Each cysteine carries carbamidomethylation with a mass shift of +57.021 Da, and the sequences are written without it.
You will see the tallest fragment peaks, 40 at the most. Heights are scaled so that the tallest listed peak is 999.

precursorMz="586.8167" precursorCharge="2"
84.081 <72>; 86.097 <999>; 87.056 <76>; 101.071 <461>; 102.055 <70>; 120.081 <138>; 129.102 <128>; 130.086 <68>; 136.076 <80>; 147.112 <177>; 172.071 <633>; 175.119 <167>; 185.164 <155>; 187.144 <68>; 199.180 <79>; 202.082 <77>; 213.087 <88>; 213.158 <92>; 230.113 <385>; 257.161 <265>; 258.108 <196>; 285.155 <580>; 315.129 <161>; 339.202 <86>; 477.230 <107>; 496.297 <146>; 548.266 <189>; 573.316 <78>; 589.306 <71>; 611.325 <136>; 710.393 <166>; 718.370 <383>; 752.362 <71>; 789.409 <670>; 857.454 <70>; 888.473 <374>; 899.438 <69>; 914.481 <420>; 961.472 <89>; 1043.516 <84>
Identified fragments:
147.112 → y(1)
477.230 → y(4)
548.266 → y(5)
718.370 → y(7)
789.409 → y(8)
888.473 → y(9)
172.071 → b(2)
285.155 → b(3)
129.102 → y(1)-H2O
130.086 → y(1)-NH3
257.161 → a(3)
185.164 → int(IV-CO)
213.158 → int(IV)
315.129 → int(ANE)
84.081 → imm K-NH3
86.097 → imm L/I
87.056 → imm N
102.055 → imm E
ID: GNIVAGIANESK (0.99)
PTMs: none | Theoretical neutral mass: 1171.6197 Da | Mass error: -0.7 ppm | Intensity explained: 62% | Bond coverage: 7 of 11 | Taxon: Homo sapiens | Observed mass: 1171.619 Da

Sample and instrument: Sample origin: Homo sapiens. Conditions of this sample: run type: fraction series; strain: Hep3B; material: cells; health: hepatocellular carcinoma; method: Q Exactive, data-dependent LC-MS/MS; fraction: fraction 1. Fragmentation type: HCD.